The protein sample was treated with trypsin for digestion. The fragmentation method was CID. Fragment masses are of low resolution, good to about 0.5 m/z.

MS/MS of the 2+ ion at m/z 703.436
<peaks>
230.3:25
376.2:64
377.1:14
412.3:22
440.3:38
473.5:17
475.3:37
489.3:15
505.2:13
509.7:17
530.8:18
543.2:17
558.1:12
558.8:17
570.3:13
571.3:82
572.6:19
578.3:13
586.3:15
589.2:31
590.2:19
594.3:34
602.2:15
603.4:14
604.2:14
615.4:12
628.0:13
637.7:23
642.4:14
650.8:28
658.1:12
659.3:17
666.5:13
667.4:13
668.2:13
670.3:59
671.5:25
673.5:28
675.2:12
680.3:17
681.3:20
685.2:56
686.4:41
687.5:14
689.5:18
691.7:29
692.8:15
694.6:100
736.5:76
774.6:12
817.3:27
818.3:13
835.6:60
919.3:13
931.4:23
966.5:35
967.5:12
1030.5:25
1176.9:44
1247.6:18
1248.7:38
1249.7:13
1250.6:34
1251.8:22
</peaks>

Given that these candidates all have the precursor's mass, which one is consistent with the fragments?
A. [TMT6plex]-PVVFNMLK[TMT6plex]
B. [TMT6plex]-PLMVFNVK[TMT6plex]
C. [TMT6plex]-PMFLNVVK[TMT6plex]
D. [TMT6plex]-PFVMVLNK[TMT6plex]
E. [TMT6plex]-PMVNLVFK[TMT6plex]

The answer is B. A count of matched b and y ions gives 3 for A, 12 for B, 4 for C, 3 for D and 4 for E.

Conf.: 99%
Ions assigned: y1 = 376.2, y1 isotope = 377.1, a2 = 412.3, b2 = 440.3, y2 = 475.3, a3 = 543.2, b3 = 571.3, y3 = 589.2, a4 = 642.4, b4 = 670.3, b4 isotope = 671.5, precursor-H2O++ = 694.6, y4 = 736.5, b5 = 817.3, b5 isotope = 818.3, y5 = 835.6, b6 = 931.4, y6 = 966.5, y6 isotope = 967.5, b7 = 1030.5